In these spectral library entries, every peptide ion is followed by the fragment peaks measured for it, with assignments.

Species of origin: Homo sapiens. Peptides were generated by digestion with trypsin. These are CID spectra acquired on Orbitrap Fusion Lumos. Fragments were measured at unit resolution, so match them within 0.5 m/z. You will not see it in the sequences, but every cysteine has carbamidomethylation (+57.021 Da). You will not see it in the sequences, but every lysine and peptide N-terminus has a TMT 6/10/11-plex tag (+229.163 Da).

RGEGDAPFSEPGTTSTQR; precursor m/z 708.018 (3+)
286.75,4 [b3^2+]; 323.98,3; 336.85,6; 372.86,65 [b5^2+];
408.40,6; 415.48,7; 424.44,17 [y8^2+]; 456.95,10 [b7^2+];
491.32,5 [y4]; 516.48,5; 530.55,16 [b8^2+]; 532.09,3;
565.06,7; 568.22,2; 573.70,8; 574.33,11;
592.32,5 [y5]; 593.30,3; 615.63,3; 624.17,5;
624.79,9; 629.58,19; 636.31,2; 638.67,100 [b10^2+];
644.42,6; 654.68,8; 676.35,5 [y6-NH3]; 679.39,5;
684.08,8; 687.05,8 [b11^2+]; 687.77,4; 690.27,6;
692.25,3; 693.52,10 [y6]; 694.40,3 [y6 13C]; 696.33,5;
699.47,5; 702.39,3; 744.39,13 [b5]; 745.39,5 [b5 13C];
750.37,8 [y7]; 751.39,5 [y7 13C]; 766.20,3; 798.40,3 [b6-NH3];
815.43,7 [b6]; 816.57,7 [b14^2+]; 830.37,3 [y8-NH3]; 847.43,60 [y8];
848.39,41 [y8 13C]; 849.36,5; 975.03,4; 976.47,6 [y9];
977.48,5; 983.04,3; 984.17,3; 1060.59,3;
1063.47,6 [y10]; 1064.48,7; 1275.64,7 [b10]; 1276.59,12;
1308.62,3; 1378.63,8 [y13]; 1379.63,17; 1380.61,3
Confidence in the match: 99%

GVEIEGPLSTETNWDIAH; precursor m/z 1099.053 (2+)
386.22,8 [b2]; 455.20,8 [y4]; 515.33,40 [b3]; 516.31,11 [b3 13C];
628.35,30 [b4]; 629.33,15 [b4 13C]; 641.28,9 [y5]; 729.46,8 [a5];
730.42,7; 755.35,8 [y6]; 756.39,7; 757.45,82 [b5];
758.44,44 [b5 13C]; 814.46,35 [b6]; 815.45,19 [b6 13C]; 856.38,14 [y7];
857.41,10; 872.45,33; 911.77,11; 912.58,10;
921.22,32; 977.84,15; 986.44,11; 996.56,7 [a8];
1013.21,14; 1024.58,54 [b8]; 1025.58,49; 1068.59,6 [y9-H2O];
1076.53,10; 1077.44,12; 1081.67,25; 1090.61,7;
1111.60,20 [b9]; 1112.59,20; 1173.51,11 [y10]; 1174.51,13;
1194.60,9 [b10-H2O]; 1195.58,10; 1212.62,12 [b10]; 1213.62,13;
1341.68,33 [b11]; 1342.69,46; 1383.70,9 [y12]; 1384.62,16;
1423.71,6 [y13-NH3]; 1425.72,8 [b12-NH3]; 1440.71,25 [y13]; 1441.65,55;
1442.71,18; 1443.71,29; 1552.67,9 [y14-NH3]; 1556.76,20 [b13];
1557.77,41; 1569.69,7 [y14]; 1570.63,17; 1683.78,16;
1742.81,8 [b14]; 1743.80,29; 1812.84,8; 1857.80,16 [b15];
1858.82,75; 1970.88,11 [b16]; 1971.96,100; 1972.87,8
Confidence in the match: 99%